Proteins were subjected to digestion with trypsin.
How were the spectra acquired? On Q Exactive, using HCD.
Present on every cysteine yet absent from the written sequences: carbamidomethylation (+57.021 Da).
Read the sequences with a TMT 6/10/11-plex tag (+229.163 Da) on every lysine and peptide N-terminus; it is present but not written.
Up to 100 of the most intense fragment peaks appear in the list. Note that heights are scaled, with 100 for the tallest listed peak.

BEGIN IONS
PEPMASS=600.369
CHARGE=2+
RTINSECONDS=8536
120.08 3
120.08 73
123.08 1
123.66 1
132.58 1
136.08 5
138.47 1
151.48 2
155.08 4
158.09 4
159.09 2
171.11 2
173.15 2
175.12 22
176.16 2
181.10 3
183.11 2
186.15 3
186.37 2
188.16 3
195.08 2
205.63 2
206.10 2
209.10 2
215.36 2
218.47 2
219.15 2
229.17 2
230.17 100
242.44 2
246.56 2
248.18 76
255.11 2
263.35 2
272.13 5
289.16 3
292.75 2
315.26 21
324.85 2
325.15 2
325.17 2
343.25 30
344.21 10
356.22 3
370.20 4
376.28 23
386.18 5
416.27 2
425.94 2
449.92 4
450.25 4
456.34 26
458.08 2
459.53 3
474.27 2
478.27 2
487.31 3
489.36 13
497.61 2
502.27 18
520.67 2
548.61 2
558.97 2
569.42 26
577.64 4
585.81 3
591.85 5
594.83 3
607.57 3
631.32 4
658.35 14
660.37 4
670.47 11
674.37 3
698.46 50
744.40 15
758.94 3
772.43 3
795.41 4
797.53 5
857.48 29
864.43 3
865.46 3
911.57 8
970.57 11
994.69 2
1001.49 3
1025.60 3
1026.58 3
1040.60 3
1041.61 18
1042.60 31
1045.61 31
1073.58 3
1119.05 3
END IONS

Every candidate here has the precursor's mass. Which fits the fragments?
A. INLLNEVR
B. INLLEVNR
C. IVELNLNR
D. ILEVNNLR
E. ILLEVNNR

Pick E, ILLEVNNR. For the b and y ions, the match counts are 3 for A, 5 for B, 5 for C, 5 for D and 12 for E.

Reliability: 0.99
Identified fragments:
230.17: cleaved tag
698.46: b4
343.25: b1
857.48: y7
456.34: b2
569.42: b3
175.12: y1
315.26: a1
502.27: y4
744.40: y6
670.47: a4
911.57: b6
272.13: y2-NH3
591.85: p-NH3 2+
797.53: b5
386.18: y3-NH3
631.32: y5
158.09: y1-NH3
356.22: int LLE
289.16: y2